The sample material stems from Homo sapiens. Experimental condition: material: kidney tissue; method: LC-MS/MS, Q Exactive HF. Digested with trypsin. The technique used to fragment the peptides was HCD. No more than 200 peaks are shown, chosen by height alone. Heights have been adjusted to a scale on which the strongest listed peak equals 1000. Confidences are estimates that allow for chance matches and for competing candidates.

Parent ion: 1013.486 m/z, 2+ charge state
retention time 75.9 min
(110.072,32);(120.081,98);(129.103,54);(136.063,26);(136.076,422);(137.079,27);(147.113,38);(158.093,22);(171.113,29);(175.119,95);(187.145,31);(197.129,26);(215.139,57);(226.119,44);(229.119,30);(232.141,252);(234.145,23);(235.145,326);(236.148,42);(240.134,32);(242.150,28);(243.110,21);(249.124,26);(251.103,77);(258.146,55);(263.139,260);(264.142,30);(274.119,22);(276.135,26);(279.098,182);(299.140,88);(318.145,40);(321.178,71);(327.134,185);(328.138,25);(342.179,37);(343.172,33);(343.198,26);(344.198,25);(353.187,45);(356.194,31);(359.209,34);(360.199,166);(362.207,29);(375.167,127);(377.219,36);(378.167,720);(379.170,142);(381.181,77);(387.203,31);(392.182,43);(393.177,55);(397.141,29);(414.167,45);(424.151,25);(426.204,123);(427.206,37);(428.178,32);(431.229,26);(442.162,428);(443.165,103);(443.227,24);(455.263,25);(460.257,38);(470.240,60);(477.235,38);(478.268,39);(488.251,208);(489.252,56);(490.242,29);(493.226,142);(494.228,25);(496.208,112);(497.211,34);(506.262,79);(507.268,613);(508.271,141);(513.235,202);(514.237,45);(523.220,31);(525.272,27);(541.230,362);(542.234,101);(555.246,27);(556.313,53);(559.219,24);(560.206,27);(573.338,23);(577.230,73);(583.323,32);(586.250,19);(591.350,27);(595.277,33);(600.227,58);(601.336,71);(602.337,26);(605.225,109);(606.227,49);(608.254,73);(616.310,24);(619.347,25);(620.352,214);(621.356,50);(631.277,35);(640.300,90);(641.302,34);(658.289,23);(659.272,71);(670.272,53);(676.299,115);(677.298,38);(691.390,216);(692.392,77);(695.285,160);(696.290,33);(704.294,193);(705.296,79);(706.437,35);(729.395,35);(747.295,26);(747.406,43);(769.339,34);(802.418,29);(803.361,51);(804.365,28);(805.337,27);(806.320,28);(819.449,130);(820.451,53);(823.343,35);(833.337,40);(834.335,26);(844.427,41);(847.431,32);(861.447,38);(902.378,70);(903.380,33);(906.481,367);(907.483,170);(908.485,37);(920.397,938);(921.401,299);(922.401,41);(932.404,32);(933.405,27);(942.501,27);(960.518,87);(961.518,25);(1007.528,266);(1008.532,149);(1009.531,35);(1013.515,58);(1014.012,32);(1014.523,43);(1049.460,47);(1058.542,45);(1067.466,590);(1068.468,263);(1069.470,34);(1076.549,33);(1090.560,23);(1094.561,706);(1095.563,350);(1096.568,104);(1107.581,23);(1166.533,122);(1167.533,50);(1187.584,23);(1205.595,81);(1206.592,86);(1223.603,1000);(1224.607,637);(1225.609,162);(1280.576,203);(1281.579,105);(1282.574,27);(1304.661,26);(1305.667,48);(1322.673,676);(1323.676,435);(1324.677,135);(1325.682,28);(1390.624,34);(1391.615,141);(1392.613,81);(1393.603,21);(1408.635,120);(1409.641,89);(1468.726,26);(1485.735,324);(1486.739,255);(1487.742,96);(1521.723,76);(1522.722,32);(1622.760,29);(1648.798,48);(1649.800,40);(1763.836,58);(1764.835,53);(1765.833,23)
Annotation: y1 +R at 175.12, y2 +G at 232.14, y3 +Q at 360.20, y4 +F at 507.27, y5 +I at 620.35, y6 +A at 691.39, y7 +Q at 819.45, y8 +S at 906.48, y9 +T at 1007.53, y10 +S at 1094.56, y11 +E at 1223.60, y12 +V at 1322.67, y13 +Y at 1485.74, y14 +Y at 1648.80, y15 +D at 1763.84, b2 +VY at 263.14, b3 +D at 378.17, b4 +Y at 541.23, b5 +Y at 704.29, b6 +V at 803.36, b7 +E at 932.40, y1-NH3 at 158.09, y3-NH3 at 343.17, y4-NH3 at 490.24, y7-NH3 at 802.42, y10-H2O at 1076.55, y11-H2O at 1205.60, y12-H2O at 1304.66, b4-H2O at 523.22, a2 at 235.15, a4 at 513.24, a5 at 676.30, internal VE at 229.12, internal YD-CO at 251.10, internal FQ at 276.14, internal YD at 279.10, internal YY-CO at 299.14, internal YY at 327.13, internal YVE at 392.18, internal YYV at 426.20, internal YDY at 442.16, internal QAIF at 460.26, internal YYVE at 555.25, internal YDYY at 605.23, imm. F at 120.08, imm. Y at 136.08, imm. Y+i at 137.08, a2+i at 236.15, b2+i at 264.14, internal YY+i at 328.14, b3+i at 379.17, internal YYV+i at 427.21, internal YDY+i at 443.17, y4+i at 508.27, a4+i at 514.24, b4+i at 542.23, internal YDYY+i at 606.23, y5+i at 621.36, a5+i at 677.30, y6+i at 692.39, b5+i at 705.30, b6+i at 804.37, y7+i at 820.45, y8+i at 907.48, y8+2i at 908.49, b7+i at 933.41, y9+i at 1008.53, y9+2i at 1009.53, y10+i at 1095.56, y10+2i at 1096.57, y11-H2O+i at 1206.59, y11+i at 1224.61, y11+2i at 1225.61, y12+i at 1323.68, y12+2i at 1324.68, y12+3i at 1325.68, y13+i at 1486.74, y13+2i at 1487.74, y14+i at 1649.80, y15+i at 1764.84, y15+2i at 1765.83
Putative IDs:
1) VYDYYVESTSQAIFQGR: 99%
Calculated mass: 2024.9480 Da
Intensity explained: 64%
Bond coverage: 15 of 16
Organism: Homo sapiens
Measured neutral mass: 2024.957 Da
Stretches of unproven order: V1-Y2